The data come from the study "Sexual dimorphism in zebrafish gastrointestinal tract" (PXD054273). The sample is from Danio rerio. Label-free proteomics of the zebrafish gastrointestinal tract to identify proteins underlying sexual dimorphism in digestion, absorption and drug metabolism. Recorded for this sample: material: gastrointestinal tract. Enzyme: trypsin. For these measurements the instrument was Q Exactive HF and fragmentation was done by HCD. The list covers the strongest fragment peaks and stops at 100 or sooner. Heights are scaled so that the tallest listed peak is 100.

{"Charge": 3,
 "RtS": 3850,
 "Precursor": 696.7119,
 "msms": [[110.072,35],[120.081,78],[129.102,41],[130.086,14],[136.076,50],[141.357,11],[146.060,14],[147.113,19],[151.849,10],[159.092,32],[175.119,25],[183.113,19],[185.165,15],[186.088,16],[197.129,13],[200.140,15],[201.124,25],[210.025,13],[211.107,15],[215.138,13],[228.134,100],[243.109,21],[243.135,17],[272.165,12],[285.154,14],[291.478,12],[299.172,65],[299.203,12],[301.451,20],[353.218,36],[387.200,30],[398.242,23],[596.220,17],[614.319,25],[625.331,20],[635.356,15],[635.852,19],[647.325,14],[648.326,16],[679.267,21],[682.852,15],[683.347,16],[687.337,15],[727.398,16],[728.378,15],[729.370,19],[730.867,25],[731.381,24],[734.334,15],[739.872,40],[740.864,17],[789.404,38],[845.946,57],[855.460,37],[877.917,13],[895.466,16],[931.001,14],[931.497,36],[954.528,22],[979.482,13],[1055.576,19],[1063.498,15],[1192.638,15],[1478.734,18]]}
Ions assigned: y1 +R (175.119), y3 +PD (387.200), y5 +NL (614.319), y6 +I (727.398), y7 +Q (855.460), y8 +V (954.528), y9 +T (1055.576), y10 +H (1192.638), y11^2+ +G (625.331), y12^2+ +N(deam) (682.852), y13 +N (1478.734), y13^2+ (739.872), y14^2+ +V (789.404), y15^2+ +I (845.946), y16^2+ +V (895.466), y17^2+ +A (931.001), b2 +LN (228.134), b3 +A (299.172), b4 +V (398.242), y13-H2O^2+ (730.867), b2-NH3 (211.107), a2 (200.140), int. TV-H2O (183.113), int. NA (186.088), int. TV (201.124), int. NAV (285.154), imm. H (110.072), y12^2+ 13C (683.347)
What it could be:
#1 LNAVIVNN(deam)GHTVQINLPDR	very likely, 95%
Modified residues: deamidation on N8
Molecular formula: C90H150N28O29
Monoisotopic mass: 2087.1124 Da
Precursor mass error: +0.7 ppm
Share of listed intensity explained: 51%
Backbone bonds with an ion: 15 of 18
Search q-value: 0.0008
Source protein: Carbonic anhydrase (ca4b, Q6DBS1)
Organism: Danio rerio
Observed mass: 2087.114 Da
Residues whose order the peaks leave open: L1-N2, N15-L16, P17-D18